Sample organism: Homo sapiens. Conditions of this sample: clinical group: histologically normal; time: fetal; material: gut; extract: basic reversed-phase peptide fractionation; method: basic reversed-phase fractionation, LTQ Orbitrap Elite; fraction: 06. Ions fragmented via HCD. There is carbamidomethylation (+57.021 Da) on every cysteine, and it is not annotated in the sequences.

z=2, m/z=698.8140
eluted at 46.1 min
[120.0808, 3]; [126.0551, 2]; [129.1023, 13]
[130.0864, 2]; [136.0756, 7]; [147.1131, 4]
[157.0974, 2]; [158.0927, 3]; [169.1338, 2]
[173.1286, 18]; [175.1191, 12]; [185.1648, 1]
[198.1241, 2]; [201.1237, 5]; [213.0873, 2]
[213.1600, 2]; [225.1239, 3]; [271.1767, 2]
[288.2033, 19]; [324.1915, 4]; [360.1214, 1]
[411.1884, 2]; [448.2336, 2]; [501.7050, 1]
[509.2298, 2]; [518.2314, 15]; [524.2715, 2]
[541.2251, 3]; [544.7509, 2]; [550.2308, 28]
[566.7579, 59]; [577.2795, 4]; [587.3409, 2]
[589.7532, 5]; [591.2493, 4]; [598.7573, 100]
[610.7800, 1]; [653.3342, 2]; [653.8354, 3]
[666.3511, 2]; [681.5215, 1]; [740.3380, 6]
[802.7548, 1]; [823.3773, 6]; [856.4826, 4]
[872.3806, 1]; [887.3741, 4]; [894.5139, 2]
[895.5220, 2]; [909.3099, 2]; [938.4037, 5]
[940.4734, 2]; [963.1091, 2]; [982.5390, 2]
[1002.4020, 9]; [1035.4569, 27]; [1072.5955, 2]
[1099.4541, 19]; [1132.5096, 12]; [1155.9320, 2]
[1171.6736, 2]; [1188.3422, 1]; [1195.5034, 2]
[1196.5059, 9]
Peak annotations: y1 175.1191; y2 288.2033; y3 448.2336; y4 577.2795; y5 740.3380; y6 887.3741; y7 1002.4020; y7++ 501.7050; y8 1099.4541; y8++ 550.2308; y9 1196.5059; y9++ 598.7573; b2 201.1237; y1-NH3 158.0927; y2-NH3 271.1767; y6-CH4SO 823.3773; y7-CH4SO 938.4037; y8-CH4SO 1035.4569; y8-CH4SO++ 518.2314; y8-H2O++ 541.2251; y9-CH4SO 1132.5096; y9-CH4SO++ 566.7579; y9-H2O++ 589.7532; a2 173.1286; internal-PD 213.0873; internal-PDM(+15.99) 360.1214; Y immonium 136.0756
Rank 1: SLPPDM(+15.99)YECLR
Certainty: firm
Chemical formula: C59H93N15O20S2 | Theoretical neutral mass: 1395.6163 Da | Explained intensity: 81% | Protein match: Lumican (LUM, P51884) | Neutral mass: 1395.613 Da | Residues the ladder does not order: S1-L2